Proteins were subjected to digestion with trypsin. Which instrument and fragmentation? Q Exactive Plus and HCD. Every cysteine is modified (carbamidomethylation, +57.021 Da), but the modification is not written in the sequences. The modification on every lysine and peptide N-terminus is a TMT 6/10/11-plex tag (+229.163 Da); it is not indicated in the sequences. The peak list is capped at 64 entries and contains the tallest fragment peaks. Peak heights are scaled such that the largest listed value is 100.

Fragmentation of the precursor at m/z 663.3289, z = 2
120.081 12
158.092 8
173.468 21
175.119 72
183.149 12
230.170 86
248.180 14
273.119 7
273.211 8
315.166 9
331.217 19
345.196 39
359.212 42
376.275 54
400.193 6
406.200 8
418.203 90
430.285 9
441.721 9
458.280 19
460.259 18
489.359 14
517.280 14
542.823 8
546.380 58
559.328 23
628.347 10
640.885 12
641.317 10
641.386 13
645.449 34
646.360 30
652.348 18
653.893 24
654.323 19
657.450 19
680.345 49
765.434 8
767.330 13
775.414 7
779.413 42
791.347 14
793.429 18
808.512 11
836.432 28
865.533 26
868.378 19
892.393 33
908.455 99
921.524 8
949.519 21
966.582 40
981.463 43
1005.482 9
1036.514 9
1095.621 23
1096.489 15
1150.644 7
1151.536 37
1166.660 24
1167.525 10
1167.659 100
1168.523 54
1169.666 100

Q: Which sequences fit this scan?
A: DLTSFDQDR [secure]

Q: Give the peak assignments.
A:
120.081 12 immonium F
158.092 8 y1-NH3
173.468 21 n/a
175.119 72 y1
183.149 12 n/a
230.170 86 tag ion
248.180 14 n/a
273.119 7 y2-NH3
273.211 8 n/a
315.166 9 n/a
331.217 19 n/a
345.196 39 b1
359.212 42 n/a
376.275 54 n/a
400.193 6 y3-H2O
406.200 8 n/a
418.203 90 y3
430.285 9 a2
441.721 9 n/a
458.280 19 b2
460.259 18 n/a
489.359 14 n/a
517.280 14 n/a
542.823 8 n/a
546.380 58 n/a
559.328 23 b3
628.347 10 b4-H2O
640.885 12 n/a
641.317 10 n/a
641.386 13 n/a
645.449 34 n/a
646.360 30 b4
652.348 18 n/a
653.893 24 n/a
654.323 19 prec-H2O²⁺
657.450 19 n/a
680.345 49 n/a
765.434 8 a5
767.330 13 y6
775.414 7 b5-H2O
779.413 42 n/a
791.347 14 n/a
793.429 18 b5
808.512 11 n/a
836.432 28 n/a
865.533 26 n/a
868.378 19 y7
892.393 33 n/a
908.455 99 b6
921.524 8 n/a
949.519 21 n/a
966.582 40 n/a
981.463 43 y8
1005.482 9 n/a
1036.514 9 b7
1095.621 23 n/a
1096.489 15 n/a
1150.644 7 n/a
1151.536 37 b8
1166.660 24 n/a
1167.525 10 n/a
1167.659 100 n/a
1168.523 54 n/a
1169.666 100 n/a
Another precursor seems to contribute: ETGYVGLK, 2+, precursor 662.90. Ions: y1 376.275, b2 460.259, y2 489.359, b3 517.280, y3 546.380, y4 645.449, b4 680.345, b5 779.413, y5 808.512, b6 836.432, y6 865.533, b7 949.519, y7 966.582